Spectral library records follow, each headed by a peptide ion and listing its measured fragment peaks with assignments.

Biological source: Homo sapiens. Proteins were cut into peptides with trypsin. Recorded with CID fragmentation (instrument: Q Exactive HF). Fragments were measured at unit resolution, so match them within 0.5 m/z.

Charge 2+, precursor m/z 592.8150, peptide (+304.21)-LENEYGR
1027.49 = 100
1029.51 = 70
790.39 = 69 = b4
395.24 = 58 = y3
1028.51 = 49
1024.48 = 47
584.07 = 42 = precursor-H2O 2+
1030.49 = 35
547.34 = 33 = b2
1026.51 = 30
1025.45 = 25
638.32 = 25 = y5
418.33 = 20 = b1
1010.49 = 19 = b6
767.31 = 19 = y6
434.81 = 19
953.45 = 19 = b5
1023.47 = 17
955.51 = 15
355.07 = 14
661.35 = 11 = b3
791.41 = 10 = b4 M+1
810.54 = 9
571.74 = 9
575.07 = 9
434.12 = 8
1011.49 = 8 = b6 M+1
1055.49 = 8
577.23 = 8
762.41 = 7 = a4
557.46 = 7
1009.43 = 7
378.10 = 6 = y3-NH3
811.50 = 6
880.32 = 6
584.99 = 6
230.19 = 6
812.39 = 6
390.34 = 5 = a1
654.49 = 5
625.30 = 5
396.16 = 5 = y3 M+1
1006.43 = 5
808.68 = 5
581.14 = 5
576.27 = 5
1031.38 = 5
952.47 = 5
1058.46 = 4
768.30 = 4 = y6 M+1
445.59 = 4
215.12 = 4 = y2-NH3
956.41 = 4
621.38 = 4
558.24 = 4
571.03 = 4
561.35 = 4
651.36 = 4
564.37 = 4
954.50 = 4 = b5 M+1
1057.47 = 4
660.21 = 3
305.14 = 3
520.32 = 3
Confidence in the match: secure, 99%